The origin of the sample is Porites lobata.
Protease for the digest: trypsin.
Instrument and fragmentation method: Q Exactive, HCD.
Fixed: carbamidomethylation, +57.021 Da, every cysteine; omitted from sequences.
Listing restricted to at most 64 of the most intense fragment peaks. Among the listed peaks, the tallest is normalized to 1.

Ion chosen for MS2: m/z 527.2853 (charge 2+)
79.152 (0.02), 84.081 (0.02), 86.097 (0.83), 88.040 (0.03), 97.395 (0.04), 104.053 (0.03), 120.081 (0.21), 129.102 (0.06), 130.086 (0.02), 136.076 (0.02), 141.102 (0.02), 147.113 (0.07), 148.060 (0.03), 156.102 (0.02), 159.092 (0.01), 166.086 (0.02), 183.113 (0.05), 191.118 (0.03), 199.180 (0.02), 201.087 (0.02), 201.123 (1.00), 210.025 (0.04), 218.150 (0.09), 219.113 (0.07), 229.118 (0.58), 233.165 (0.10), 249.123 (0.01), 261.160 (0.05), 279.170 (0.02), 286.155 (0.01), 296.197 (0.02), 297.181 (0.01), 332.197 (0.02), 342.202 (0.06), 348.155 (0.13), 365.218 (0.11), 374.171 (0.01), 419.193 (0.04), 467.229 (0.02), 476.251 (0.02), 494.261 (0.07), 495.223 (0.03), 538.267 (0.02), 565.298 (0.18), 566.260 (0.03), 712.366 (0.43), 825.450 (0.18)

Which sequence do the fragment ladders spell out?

The 2+ precursor at m/z 527.2853 corresponds to a neutral mass of 1052.556 Da.

y series, C-terminal residue first, counted from water plus a proton (19.018):
y1 147.113: +128.095 = K
y2 218.150: +71.037 = A
y3 365.218: +147.068 = F
y4 494.261: +129.043 = E
y5 565.298: +71.037 = A
y6 712.366: +147.068 = F
y7 825.450: +113.084 = L/I
Gap between the last y ion and the whole peptide (MH+): 228.11 = a gap consistent with D + L/I, or E + V

For the b series, read from the N-terminus and start from a proton (1.007):
b2 229.118: +228.111 = a gap consistent with D + L/I, or E + V, or M + P
b3 342.202: +113.084 = L/I

These singly charged ions give only part of the sequence: <228.111>LFAEFAK. Any L could be I.

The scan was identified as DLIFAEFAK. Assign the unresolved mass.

Gap 228.111 -> DL (228.111)
The whole peptide comes to 1052.554 Da, against 1052.556 measured.

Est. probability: 99%
Ions assigned: 84.081 [imm(K-17)] | 86.097 [imm(L/I)] | 88.040 [a1] | 120.081 [imm(F)] | 129.102 [y1-18] | 130.086 [y1-17] | 147.113 [y1] | 191.118 [int. FA-28] | 201.087 [int. AE] | 201.123 [a2] | 218.150 [y2] | 219.113 [int. FA] | 229.118 [b2] | 233.165 [int. IF-28] | 261.160 [int. IF] | 332.197 [int. IFA] | 342.202 [b3] | 348.155 [int. FAE] | 365.218 [y3] | 419.193 [int. AEFA] | 476.251 [y4-18] | 494.261 [y4] | 495.223 [int. FAEF] | 565.298 [y5] | 712.366 [y6] | 825.450 [y7]